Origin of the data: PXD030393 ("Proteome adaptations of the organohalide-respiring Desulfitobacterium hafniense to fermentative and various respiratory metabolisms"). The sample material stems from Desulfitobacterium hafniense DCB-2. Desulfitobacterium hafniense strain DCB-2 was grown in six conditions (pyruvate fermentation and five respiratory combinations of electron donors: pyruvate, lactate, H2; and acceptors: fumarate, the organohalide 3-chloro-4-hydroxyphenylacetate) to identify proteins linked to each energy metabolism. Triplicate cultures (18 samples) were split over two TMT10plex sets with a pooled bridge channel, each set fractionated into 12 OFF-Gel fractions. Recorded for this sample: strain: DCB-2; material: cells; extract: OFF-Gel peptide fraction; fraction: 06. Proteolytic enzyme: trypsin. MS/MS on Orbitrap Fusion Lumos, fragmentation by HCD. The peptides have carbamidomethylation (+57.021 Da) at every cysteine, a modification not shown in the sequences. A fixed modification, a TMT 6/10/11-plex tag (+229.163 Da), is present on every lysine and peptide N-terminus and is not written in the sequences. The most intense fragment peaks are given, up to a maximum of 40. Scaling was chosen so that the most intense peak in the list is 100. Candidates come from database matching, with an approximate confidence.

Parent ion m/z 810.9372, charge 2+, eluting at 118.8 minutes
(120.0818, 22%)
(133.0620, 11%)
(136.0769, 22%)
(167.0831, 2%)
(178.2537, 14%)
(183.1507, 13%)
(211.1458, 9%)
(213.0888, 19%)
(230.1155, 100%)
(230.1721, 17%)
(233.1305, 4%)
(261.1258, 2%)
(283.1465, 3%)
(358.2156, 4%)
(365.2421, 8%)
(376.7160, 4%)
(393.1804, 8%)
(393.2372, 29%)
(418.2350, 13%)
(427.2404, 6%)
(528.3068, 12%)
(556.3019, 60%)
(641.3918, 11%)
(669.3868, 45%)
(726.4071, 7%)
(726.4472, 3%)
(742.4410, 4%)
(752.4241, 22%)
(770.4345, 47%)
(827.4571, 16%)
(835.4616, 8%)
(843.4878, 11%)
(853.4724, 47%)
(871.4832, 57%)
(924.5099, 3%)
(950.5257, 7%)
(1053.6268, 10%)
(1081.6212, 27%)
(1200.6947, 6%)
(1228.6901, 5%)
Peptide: YYITTPIFYPN
How sure: 0.99
Modified residues: only the fixed ones
Calculated mass: 1619.8438 Da
Error: +9.9 ppm
Explained intensity: 89%
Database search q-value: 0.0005
From protein: Methionine--tRNA ligase (metG, B8FY31)
Organism: Desulfitobacterium hafniense
Neutral mass: 1619.860 Da
Cleavage: one end was not made by the enzyme
Residues the ladder does not order: P6-I7
Annotated peaks:
(120.0818, 22%) immonium F
(133.0620, 11%) y1
(136.0769, 22%) immonium Y
(167.0831, 2%) ?
(178.2537, 14%) ?
(183.1507, 13%) internal PI-CO
(211.1458, 9%) internal PI
(213.0888, 19%) y2-NH3
(230.1155, 100%) y2
(230.1721, 17%) cleaved tag
(233.1305, 4%) internal YP-CO
(261.1258, 2%) internal YP
(283.1465, 3%) ?
(358.2156, 4%) internal PIF
(365.2421, 8%) a1
(376.7160, 4%) ?
(393.1804, 8%) y3
(393.2372, 29%) b1
(418.2350, 13%) ?
(427.2404, 6%) ?
(528.3068, 12%) a2
(556.3019, 60%) b2
(641.3918, 11%) a3
(669.3868, 45%) b3
(726.4071, 7%) ?
(726.4472, 3%) ?
(742.4410, 4%) a4
(752.4241, 22%) b4-H2O
(770.4345, 47%) b4
(827.4571, 16%) ?
(835.4616, 8%) ?
(843.4878, 11%) a5
(853.4724, 47%) b5-H2O
(871.4832, 57%) b5
(924.5099, 3%) ?
(950.5257, 7%) b6-H2O
(1053.6268, 10%) a7
(1081.6212, 27%) b7
(1200.6947, 6%) a8
(1228.6901, 5%) b8